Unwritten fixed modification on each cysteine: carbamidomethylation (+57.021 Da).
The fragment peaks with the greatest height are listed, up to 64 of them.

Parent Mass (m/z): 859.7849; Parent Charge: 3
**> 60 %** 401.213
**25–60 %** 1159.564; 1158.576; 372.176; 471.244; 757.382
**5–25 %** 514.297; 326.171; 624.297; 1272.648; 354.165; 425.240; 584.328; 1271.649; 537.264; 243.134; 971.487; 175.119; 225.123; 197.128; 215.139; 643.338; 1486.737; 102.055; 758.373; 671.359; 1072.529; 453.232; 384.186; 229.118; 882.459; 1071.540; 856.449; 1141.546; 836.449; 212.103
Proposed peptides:
  ELEVISPNPLDVISTNVNEIPER	confident, 99%
Mods: none | Elemental formula: C112H185N29O40 | Calculated mass: 2576.3334 Da | Explained intensity: 81% | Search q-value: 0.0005 | Taxon: Stylophora pistillata
Ion assignments:
| m/z | ion |
|---|---|
| 102.055 | a1 |
| 175.119 | y1 |
| 212.103 | internal-PN |
| 215.139 | a2 |
| 225.123 | b2-H2O |
| 229.118 | internal-EV |
| 243.134 | b2 |
| 326.171 | internal-PLD |
| 354.165 | b3-H2O |
| 372.176 | b3 |
| 384.186 | y3-NH3 |
| 401.213 | y3 |
| 425.240 | internal-PLDV |
| 453.232 | b4-H2O |
| 471.244 | b4 |
| 514.297 | y4 |
| 537.264 | internal-PNPLD |
| 584.328 | b5 |
| 643.338 | y5 |
| 671.359 | b6 |
| 757.382 | y6 |
| 856.449 | y7 |
| 882.459 | b8 |
| 1071.540 | y9 |
| 1141.546 | y10-NH3 |
| 1158.576 | y10 |
| 1271.649 | y11 |
| 1272.648 | y11 M+1 |

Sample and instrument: Sample from Stylophora pistillata. The sample: material: skeleton (cleaned skeletal powder); treatment: BS3 cross-linking; extract: EDTA-soluble skeletal organic matrix. Enzyme used for proteolysis: trypsin. Instrument of acquisition: Q Exactive HF.